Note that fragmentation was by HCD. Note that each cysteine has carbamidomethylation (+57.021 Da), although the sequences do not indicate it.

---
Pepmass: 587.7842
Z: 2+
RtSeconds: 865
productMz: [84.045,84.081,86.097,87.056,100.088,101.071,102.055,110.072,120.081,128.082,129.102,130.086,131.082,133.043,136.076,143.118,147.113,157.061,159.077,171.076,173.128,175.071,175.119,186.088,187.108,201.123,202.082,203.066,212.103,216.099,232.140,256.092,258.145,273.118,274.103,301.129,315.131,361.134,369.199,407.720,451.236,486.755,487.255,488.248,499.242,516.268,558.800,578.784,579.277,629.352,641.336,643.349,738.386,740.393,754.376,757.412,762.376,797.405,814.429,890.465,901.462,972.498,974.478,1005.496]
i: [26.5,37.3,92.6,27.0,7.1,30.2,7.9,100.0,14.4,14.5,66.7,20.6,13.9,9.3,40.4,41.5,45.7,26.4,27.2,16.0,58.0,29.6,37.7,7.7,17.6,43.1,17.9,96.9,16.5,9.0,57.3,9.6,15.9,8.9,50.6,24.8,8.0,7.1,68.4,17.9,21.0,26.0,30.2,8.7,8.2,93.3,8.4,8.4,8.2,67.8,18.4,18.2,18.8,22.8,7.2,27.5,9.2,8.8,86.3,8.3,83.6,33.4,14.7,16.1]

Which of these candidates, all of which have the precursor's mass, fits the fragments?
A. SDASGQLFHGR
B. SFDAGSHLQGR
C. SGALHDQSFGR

Selected: A, SDASGQLFHGR. For the b and y ions, the match counts are 15 for A, 2 for B and 3 for C.

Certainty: 0.99
Labelled peaks:
m/z 110.072: imm H
m/z 203.066: b_2
m/z 516.268: y_4
m/z 86.097: imm L/I
m/z 814.429: y_7
m/z 901.462: y_8
m/z 369.199: y_3
m/z 629.352: y_5
m/z 232.140: y_2
m/z 274.103: b_3
m/z 175.119: y_1
m/z 972.498: y_9
m/z 487.255: y_9^2 13C
m/z 101.071: imm Q
m/z 175.071: a_2
m/z 757.412: y_6
m/z 159.077: AS internal
m/z 84.045: imm Q-NH3
m/z 486.755: y_9^2
m/z 451.236: y_8^2
m/z 407.720: y_7^2
m/z 120.081: imm F
m/z 131.082: AS-CO internal
m/z 256.092: b_3-H2O
m/z 216.099: ASG internal
m/z 273.118: SGQ internal
m/z 797.405: y_7-NH3
m/z 578.784: parent-H2O^2
m/z 499.242: y_4-NH3
m/z 186.088: GQ internal
m/z 361.134: b_4